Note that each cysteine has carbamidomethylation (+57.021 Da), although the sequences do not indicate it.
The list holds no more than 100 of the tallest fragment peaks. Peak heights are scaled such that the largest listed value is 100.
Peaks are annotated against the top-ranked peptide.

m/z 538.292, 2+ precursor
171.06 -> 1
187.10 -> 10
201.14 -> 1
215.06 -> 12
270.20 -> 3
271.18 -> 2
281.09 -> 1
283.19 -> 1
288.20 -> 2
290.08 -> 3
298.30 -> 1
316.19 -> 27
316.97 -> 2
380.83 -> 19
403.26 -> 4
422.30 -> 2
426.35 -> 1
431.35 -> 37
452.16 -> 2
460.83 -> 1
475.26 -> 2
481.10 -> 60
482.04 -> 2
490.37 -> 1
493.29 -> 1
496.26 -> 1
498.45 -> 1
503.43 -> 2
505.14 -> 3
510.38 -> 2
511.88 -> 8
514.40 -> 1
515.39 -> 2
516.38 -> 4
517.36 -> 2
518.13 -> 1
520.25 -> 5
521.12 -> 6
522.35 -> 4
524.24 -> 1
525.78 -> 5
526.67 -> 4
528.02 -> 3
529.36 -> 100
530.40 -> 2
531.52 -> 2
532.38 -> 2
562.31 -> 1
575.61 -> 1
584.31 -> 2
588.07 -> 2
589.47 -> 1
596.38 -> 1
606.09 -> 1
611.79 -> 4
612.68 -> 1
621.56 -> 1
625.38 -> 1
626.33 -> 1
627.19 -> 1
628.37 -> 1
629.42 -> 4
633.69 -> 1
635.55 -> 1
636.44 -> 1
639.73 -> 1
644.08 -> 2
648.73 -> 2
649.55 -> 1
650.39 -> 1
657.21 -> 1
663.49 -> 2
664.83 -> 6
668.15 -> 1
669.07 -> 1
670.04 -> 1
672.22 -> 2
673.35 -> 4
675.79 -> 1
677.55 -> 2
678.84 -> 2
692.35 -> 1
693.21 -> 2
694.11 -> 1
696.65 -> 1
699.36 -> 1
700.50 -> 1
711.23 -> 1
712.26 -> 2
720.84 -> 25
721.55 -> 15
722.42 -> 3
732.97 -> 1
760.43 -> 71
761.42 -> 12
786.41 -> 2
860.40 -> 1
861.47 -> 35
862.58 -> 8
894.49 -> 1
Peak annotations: 290.08 = y2 +DR | 403.26 = y3 +L | 516.38 = y4 +I | 663.49 = y5 +F | 760.43 = y6 +P | 380.83 = y6^2+ | 861.47 = y7 +T | 431.35 = y7^2+ | 481.10 = y8^2+ +V | 215.06 = b2 +DV | 316.19 = b3 +T | 673.35 = b6 +PFI | 786.41 = b7 +L | 187.10 = a2 | 529.36 = precursor-18^2+ | 517.36 = y4 M+1 | 761.42 = y6 M+1 | 862.58 = y7 M+1
Peptide matches:
1. DVTPFILDR	very high, 99%
Theoretical neutral mass: 1074.5710 Da
Share of listed intensity explained: 68%
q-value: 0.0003

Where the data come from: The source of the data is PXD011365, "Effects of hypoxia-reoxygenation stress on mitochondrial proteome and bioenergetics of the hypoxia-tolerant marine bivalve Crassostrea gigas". Taxonomy: Magallana gigas. Digestion of the proteins employed trypsin. Expect fragment mass errors of up to 0.5 m/z.